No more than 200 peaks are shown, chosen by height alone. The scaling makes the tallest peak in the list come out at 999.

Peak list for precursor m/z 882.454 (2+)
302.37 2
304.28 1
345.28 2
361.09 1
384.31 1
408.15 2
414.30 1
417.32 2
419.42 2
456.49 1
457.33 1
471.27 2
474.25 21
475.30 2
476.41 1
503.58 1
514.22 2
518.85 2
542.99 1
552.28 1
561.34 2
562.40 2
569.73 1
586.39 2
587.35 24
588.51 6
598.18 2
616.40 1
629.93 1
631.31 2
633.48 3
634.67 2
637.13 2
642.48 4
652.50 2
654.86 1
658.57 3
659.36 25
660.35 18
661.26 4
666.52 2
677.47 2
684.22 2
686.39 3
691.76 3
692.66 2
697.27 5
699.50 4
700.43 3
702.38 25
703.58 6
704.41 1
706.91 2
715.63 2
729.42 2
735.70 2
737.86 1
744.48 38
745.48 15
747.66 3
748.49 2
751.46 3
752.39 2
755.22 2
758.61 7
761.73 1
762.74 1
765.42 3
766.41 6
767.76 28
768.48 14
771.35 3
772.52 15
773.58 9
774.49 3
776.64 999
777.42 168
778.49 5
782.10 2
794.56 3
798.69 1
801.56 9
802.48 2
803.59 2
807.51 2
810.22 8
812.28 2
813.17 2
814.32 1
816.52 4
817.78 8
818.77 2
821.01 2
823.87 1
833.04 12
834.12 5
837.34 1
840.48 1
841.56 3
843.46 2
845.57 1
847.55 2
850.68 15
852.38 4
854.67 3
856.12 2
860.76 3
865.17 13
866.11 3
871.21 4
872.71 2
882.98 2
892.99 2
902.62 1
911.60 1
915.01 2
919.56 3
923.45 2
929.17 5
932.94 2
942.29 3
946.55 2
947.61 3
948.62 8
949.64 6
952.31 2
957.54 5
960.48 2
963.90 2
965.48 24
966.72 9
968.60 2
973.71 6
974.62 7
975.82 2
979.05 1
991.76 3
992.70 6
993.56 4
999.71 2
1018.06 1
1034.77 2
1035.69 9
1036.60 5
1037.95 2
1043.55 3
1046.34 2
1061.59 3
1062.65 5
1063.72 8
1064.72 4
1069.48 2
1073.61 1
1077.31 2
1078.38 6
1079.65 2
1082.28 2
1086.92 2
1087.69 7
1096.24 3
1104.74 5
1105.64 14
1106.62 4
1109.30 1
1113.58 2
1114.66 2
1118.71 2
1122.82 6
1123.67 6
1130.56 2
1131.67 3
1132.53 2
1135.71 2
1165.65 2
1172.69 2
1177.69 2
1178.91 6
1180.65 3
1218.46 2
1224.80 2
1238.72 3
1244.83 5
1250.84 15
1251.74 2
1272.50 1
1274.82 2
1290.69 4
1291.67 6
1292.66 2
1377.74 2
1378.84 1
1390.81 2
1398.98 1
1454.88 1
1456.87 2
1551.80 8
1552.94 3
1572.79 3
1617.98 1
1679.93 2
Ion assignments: 474.25 -> y(4); 587.35 -> y(5); 702.38 -> y(6); 776.64 -> y(14)²⁺; 475.30 -> y(4) isotope; 588.51 -> y(5) isotope
Peptide candidates:
1) VLPGM[Oxidation]QSSFVDIGLER (very likely, 85%)
Monoisotopic mass: 1762.8924 Da
Share of listed intensity explained: 54%
Bond coverage: 4 of 15
Precursor neutral mass: 1762.893 Da
Stretches of unproven order: V1-L2, P3-V10, G13-R16

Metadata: The sample was obtained from Granulicella sp. The sample: strain: 5B5; genome: CP046444; material: cells (cytosolic protein extract); time: day 4 of growth; medium: PSYL5 medium. Cleavage enzyme: trypsin. Instrument used: LTQ Orbitrap Velos. Fragmentation used: CID. MS2 resolution: low (0.5 m/z tolerance).